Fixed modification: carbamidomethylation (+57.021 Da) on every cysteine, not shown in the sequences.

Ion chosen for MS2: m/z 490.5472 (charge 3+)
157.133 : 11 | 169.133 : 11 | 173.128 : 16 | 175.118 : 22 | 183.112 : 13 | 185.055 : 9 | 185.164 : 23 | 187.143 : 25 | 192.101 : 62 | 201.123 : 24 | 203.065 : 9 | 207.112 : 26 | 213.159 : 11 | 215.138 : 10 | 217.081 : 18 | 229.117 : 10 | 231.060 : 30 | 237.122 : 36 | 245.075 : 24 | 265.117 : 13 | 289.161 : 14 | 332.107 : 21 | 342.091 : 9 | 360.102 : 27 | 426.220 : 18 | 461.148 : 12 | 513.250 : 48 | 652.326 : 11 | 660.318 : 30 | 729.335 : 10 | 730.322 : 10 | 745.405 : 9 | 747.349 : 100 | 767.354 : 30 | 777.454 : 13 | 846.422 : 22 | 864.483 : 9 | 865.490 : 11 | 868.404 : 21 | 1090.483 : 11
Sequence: YTDDEVSFSHNR (0.99)
Modified residues: none; Molecular formula: C62H88N18O24; Backbone bonds with an ion: 9 of 11; Observed mass: 1468.620 Da
Fragment ions:
175.12,y1
237.12,a2
265.12,b2
289.16,y2
332.11,internal-TDD
342.09,internal-DDE-H2O
360.10,internal-DDE
426.22,y3
461.15,internal-TDDE
513.25,y4
660.32,y5
729.34,y6-H2O
730.32,y6-NH3
747.35,y6
846.42,y7
1090.48,y9

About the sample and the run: Digestion of the proteins employed trypsin. Fragmentation was carried out by HCD, with Q Exactive as the instrument.